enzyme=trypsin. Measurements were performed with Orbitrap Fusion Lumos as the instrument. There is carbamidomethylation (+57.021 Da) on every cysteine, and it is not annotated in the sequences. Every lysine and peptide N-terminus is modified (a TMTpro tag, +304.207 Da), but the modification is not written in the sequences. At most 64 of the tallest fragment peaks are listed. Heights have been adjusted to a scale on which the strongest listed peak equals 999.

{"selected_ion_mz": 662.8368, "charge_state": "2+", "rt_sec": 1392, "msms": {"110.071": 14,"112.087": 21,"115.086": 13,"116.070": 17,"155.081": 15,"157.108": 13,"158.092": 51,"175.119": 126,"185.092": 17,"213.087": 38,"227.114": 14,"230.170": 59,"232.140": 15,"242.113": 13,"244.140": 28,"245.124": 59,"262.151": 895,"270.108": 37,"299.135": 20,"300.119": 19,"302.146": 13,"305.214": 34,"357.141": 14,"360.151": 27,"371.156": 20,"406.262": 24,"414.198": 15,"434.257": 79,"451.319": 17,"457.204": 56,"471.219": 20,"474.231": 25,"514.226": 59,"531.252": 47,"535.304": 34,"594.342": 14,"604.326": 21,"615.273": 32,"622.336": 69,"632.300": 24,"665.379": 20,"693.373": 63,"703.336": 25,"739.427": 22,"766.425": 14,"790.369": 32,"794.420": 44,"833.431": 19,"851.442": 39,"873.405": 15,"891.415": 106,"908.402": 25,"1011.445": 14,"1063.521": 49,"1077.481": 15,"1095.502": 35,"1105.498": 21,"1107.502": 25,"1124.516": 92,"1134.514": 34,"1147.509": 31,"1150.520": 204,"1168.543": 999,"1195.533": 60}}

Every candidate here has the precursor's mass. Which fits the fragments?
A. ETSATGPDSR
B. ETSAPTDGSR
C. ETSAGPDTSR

A, that is, ETSATGPDSR. In terms of matched b and y ions, the counts are 15 for A, 11 for B and 11 for C.

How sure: 99%
Labelled peaks: 175.12 (y1) | 262.15 (y2) | 474.23 (y4) | 531.25 (y5) | 632.30 (y6) | 703.34 (y7) | 790.37 (y8) | 891.42 (y9) | 434.26 (b1) | 535.30 (b2) | 622.34 (b3) | 693.37 (b4) | 794.42 (b5) | 851.44 (b6) | 1063.52 (b8) | 157.11 (y1-H2O) | 158.09 (y1-NH3) | 244.14 (y2-H2O) | 245.12 (y2-NH3) | 360.15 (y3-NH3) | 457.20 (y4-NH3) | 514.23 (y5-NH3) | 615.27 (y6-NH3) | 873.41 (y9-H2O) | 604.33 (b3-H2O) | 833.43 (b6-H2O) | 406.26 (a1) | 594.34 (a3) | 665.38 (a4) | 766.43 (a5) | 155.08 (internal-GP) | 185.09 (internal-PD-CO) | 213.09 (internal-PD) | 270.11 (internal-GPD) | 300.12 (internal-PDS) | 357.14 (internal-GPDS) | 371.16 (internal-TGPD) | 112.09 (Imm-R-NH3) | 305.21 (tag ion)